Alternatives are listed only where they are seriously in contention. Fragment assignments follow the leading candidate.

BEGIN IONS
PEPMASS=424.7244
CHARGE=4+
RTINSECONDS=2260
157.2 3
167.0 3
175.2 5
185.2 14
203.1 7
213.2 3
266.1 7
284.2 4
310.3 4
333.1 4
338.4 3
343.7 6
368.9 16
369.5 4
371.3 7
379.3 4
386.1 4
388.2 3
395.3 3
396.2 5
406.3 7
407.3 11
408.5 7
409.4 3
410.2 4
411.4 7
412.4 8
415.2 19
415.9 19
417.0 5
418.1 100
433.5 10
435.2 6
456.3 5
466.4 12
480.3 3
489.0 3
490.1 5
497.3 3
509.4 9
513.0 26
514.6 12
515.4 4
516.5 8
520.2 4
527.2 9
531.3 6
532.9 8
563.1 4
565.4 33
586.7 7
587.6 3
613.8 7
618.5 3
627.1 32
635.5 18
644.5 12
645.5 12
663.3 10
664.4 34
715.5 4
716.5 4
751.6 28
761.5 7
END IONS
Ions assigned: none
Peptide candidates: no reliable match

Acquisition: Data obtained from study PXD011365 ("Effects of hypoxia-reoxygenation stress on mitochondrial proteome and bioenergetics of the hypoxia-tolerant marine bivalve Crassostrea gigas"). The analysed material came from Magallana gigas. The sample: material: gill mitochondria. Protein digestion was performed with trypsin. Spectra were acquired by CID fragmentation. MS2 resolution: low (0.5 m/z tolerance).